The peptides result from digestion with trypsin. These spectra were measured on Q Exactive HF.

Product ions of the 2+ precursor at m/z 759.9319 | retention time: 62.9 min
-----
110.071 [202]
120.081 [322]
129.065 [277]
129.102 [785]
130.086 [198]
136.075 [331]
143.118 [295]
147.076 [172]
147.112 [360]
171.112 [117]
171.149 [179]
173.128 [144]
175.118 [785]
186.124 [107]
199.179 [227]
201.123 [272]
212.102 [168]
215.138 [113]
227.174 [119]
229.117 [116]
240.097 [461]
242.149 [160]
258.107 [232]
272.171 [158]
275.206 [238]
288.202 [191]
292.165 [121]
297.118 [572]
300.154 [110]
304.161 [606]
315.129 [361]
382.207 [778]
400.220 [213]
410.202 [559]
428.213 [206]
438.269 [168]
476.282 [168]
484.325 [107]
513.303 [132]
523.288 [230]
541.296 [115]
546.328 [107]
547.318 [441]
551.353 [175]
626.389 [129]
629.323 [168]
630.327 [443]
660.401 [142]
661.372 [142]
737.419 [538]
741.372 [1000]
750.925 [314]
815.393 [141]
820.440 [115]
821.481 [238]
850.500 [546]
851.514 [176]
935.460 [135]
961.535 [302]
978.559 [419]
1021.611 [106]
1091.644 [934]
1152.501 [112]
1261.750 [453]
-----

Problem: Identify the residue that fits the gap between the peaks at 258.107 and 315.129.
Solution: Observed difference: 57.022. Matching residue: glycine (G). Residue mass: 57.021.

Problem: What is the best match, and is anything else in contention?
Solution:
1. EQGILQLGELYKK	99%

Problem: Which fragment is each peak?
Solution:
| m/z | ion |
|---|---|
| 129.102 | y1-H2O |
| 130.086 | y1-NH3 |
| 136.075 | imm. Y |
| 143.118 | internal-GI-CO |
| 147.112 | y1 |
| 171.112 | internal-GI |
| 199.179 | internal-IL-CO |
| 227.174 | internal-IL |
| 240.097 | b2-H2O |
| 242.149 | internal-LQ |
| 258.107 | b2 |
| 275.206 | y2 |
| 292.165 | internal-YK |
| 297.118 | b3-H2O |
| 300.154 | internal-LGE |
| 315.129 | b3 |
| 410.202 | b4-H2O |
| 428.213 | b4 |
| 438.269 | y3 |
| 523.288 | b5-H2O |
| 541.296 | b5 |
| 546.328 | y9++ |
| 551.353 | y4 |
| 737.419 | y6 |
| 750.925 | precursor-H2O++ |
| 850.500 | y7 |
| 961.535 | y8-NH3 |
| 978.559 | y8 |
| 1091.644 | y9 |
| 1261.750 | y11 |
Another precursor seems to contribute: GKDVIIIGGGDTGC[Carbamidomethyl]DC[Carbamidomethyl]IATSLR [z=3] - y1 175.118, b2 186.124, y2 288.202, b4 400.220, y4 476.282, b5 513.303, y5 547.318, b6 626.389, y6 660.401, y8 935.460